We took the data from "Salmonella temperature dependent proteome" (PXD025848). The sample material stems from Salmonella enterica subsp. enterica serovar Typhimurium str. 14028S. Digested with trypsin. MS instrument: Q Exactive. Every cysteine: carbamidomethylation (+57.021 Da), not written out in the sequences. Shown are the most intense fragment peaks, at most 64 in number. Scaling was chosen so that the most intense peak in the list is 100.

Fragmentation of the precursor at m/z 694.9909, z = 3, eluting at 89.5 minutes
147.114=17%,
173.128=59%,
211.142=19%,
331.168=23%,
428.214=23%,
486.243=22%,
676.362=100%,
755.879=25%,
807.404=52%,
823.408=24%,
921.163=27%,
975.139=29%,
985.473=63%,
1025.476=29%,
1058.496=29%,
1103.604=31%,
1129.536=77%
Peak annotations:
y6	676.362
b11	1129.536
a2	173.128
y7	807.404
b10	1058.496
y9	1025.476
Top candidate: TVEVSHGNYAAM[Oxidation]MADTITR
ID confidence: 0.40
Alternatives: TVEVSHGNYAAMM[Oxidation]ADTITR - 0.20; something else - 0.40
The site of the modification is ambiguous.
Neutral mass: 2081.951 Da